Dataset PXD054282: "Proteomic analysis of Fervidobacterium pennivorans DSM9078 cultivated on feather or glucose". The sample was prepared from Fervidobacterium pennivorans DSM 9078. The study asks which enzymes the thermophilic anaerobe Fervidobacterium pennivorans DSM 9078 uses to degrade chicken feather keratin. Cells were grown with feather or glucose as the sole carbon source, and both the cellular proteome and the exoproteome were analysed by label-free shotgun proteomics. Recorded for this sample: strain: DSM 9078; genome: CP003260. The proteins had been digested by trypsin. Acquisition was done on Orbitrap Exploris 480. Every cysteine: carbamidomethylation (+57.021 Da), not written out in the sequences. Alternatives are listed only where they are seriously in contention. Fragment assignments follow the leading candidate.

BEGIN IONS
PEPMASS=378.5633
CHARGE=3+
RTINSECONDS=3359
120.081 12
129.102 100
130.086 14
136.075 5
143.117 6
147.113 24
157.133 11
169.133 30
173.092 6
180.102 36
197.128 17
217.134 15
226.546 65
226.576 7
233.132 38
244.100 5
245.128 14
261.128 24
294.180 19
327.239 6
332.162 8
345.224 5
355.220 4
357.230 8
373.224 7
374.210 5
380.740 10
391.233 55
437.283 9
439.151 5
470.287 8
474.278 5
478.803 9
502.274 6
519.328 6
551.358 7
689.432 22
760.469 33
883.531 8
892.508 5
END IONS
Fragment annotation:
y1: 147.113
y2: 294.180
y3: 391.233
y4: 519.328
y6: 689.432
y6 2+: 345.224
y7: 760.469
y7 2+: 380.740
y8 2+: 437.283
b2: 261.128
b3: 374.210
b5: 502.274
y1-H2O: 129.102
y1-NH3: 130.086
y3-H2O: 373.224
b2-CH4SO: 197.128
b6-CH4SO: 551.358
a2: 233.132
parent-CH4SO 3+: 357.230
internal PF-CO: 217.134
internal PF: 245.128
internal M(+15.99)LA: 332.162
imm F: 120.081
Peptide candidates:
1. IM(+15.99)LAGLKPFK (very high, 99%)
Formula: C54H92N12O12S; Calculated monoisotopic mass: 1132.6678 Da; Precursor mass error: +0.2 ppm; Matched intensity: 68%; Backbone bonds with an ion: 8 of 9; Protein match: Cellobiose phosphorylase (Ferpe_0439, H9UAN6); Position in protein: 970-979; Species: Fervidobacterium pennivorans; Neutral mass: 1132.668 Da